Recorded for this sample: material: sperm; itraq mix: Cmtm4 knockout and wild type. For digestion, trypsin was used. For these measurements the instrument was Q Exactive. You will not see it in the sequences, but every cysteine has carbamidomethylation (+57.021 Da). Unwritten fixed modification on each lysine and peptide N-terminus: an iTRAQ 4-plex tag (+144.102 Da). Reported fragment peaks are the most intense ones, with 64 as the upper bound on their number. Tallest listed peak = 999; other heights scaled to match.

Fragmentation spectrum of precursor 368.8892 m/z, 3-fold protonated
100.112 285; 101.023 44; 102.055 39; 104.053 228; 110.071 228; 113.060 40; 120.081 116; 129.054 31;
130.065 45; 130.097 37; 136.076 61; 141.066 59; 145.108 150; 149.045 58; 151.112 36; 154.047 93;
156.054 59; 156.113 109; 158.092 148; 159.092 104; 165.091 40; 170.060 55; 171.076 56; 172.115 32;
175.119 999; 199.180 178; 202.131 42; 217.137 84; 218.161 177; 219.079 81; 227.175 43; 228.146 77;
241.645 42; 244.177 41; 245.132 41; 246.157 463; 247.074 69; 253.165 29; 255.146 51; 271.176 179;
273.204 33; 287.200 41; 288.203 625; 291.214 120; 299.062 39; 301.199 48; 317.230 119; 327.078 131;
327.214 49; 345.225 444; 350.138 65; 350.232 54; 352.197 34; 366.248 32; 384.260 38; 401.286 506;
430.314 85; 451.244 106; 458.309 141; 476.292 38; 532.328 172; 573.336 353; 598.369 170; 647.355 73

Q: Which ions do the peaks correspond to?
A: 175.119 [y1], 288.203 [y2], 401.286 [y3], 532.328 [y4], 647.355 [y5], 246.157 [b1], 345.225 [b2], 458.309 [b3], 573.336 [b4], 158.092 [y1-NH3], 271.176 [y2-NH3], 384.260 [y3-NH3], 327.214 [b2-H2O], 218.161 [a1], 317.230 [a2], 430.314 [a3], 199.180 [internal LI-CO], 217.137 [internal ML-CO], 219.079 [internal DM-CO], 227.175 [internal LI], 245.132 [internal ML], 247.074 [internal DM], 104.053 [imm(M)], 145.108 [cleaved tag]

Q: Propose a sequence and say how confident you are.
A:
  TVLDMLIR [0.99]